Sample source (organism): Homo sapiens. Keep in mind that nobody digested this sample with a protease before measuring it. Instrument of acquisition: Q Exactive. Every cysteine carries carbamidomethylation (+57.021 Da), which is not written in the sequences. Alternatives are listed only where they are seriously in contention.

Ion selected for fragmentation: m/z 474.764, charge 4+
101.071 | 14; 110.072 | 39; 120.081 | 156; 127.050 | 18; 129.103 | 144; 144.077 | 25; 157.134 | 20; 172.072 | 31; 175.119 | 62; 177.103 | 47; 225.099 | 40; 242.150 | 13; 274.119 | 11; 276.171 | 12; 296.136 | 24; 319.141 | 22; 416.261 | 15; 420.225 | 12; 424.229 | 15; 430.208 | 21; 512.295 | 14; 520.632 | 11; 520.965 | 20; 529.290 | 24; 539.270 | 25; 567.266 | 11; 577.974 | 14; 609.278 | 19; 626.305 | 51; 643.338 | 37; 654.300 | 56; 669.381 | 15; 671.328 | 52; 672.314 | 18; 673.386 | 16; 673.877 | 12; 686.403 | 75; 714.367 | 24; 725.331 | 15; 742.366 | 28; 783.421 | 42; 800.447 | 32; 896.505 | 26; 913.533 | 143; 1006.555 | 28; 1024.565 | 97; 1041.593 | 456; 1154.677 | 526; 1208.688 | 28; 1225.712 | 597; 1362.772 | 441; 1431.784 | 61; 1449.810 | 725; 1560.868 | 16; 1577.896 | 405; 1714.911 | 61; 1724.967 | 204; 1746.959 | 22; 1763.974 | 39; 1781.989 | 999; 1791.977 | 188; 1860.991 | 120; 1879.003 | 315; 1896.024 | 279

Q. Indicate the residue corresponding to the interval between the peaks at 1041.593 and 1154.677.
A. Delta = 113.084; match: leucine or isoleucine (L/I) (residue mass 113.084).

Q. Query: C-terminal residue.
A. R, that is, arginine.

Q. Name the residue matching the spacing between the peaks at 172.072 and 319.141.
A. The two peaks differ by 147.069; this matches phenylalanine (F), residue mass 147.068.

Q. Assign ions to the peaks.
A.
- 175.119: y1
- 416.261: y3
- 686.403: y5
- 800.447: y6
- 913.533: y7
- 1041.593: y8
- 1154.677: y9
- 1225.712: y10
- 1362.772: y11
- 1449.810: y12
- 1577.896: y13
- 1724.967: y14
- 1781.989: y15
- 172.072: b2
- 319.141: b3
- 671.328: b6
- 742.366: b7
- 669.381: y5-NH3
- 783.421: y6-NH3
- 896.505: y7-NH3
- 1024.565: y8-NH3
- 1208.688: y10-NH3
- 1431.784: y12-H2O
- 1560.868: y13-NH3
- 1763.974: y15-H2O
- 430.208: b4-NH3
- 654.300: b6-NH3
- 725.331: b7-NH3
- 144.077: a2
- 714.367: a7
- 1896.024: p
- 225.099: int(SH)
- 242.150: int(LQ)
- 276.171: int(FK)
- 296.136: int(SHA)
- 420.225: int(GFKS)
- 424.229: int(KSHA)
- 512.295: int(NRQI)
- 101.071: immonium Q
- 110.072: immonium H
- 120.081: immonium F

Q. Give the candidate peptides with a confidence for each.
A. NGFKSHALQLNNRQIR
Confidence: 99%
Lower-ranked matches: none close